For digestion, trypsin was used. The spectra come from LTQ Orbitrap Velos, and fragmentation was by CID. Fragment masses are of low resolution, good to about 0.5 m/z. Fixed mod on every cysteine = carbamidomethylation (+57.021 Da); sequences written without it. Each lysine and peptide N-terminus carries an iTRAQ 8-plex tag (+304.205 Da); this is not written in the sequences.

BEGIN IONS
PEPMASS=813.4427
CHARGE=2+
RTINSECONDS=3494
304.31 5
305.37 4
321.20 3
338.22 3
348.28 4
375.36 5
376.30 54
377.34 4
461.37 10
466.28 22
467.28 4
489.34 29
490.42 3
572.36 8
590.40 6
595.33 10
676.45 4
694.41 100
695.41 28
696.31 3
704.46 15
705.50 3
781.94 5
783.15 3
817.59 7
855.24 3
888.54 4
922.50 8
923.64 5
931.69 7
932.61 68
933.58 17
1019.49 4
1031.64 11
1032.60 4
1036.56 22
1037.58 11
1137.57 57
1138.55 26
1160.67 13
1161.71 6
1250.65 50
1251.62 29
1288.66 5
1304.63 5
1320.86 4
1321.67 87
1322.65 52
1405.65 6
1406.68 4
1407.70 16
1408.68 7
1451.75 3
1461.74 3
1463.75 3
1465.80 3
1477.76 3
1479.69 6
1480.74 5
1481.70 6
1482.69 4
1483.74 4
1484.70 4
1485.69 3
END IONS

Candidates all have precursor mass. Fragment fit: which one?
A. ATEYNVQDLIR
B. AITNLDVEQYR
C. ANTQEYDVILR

B
Matched b and y fragment ions: 3 for A, 19 for B and 4 for C.

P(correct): 99%
Annotated peaks: 338.22 (y2), 466.28 (y3), 595.33 (y4), 694.41 (y5), 922.50 (y7), 1036.56 (y8), 1137.57 (y9), 1250.65 (y10), 376.30 (b1), 489.34 (b2), 590.40 (b3), 704.46 (b4), 817.59 (b5), 932.61 (b6), 1031.64 (b7), 1160.67 (b8), 1288.66 (b9), 1451.75 (b10), 321.20 (y2-NH3), 1019.49 (y8-NH3), 572.36 (b3-H2O), 348.28 (a1), 461.37 (a2), 377.34 (b1 iso1), 467.28 (y3 iso1), 490.42 (b2 iso1), 695.41 (y5 iso1), 705.50 (b4 iso1), 923.64 (y7 iso1), 933.58 (b6 iso1), 1032.60 (b7 iso1), 1037.58 (y8 iso1), 1138.55 (y9 iso1), 1161.71 (b8 iso1), 1251.62 (y10 iso1)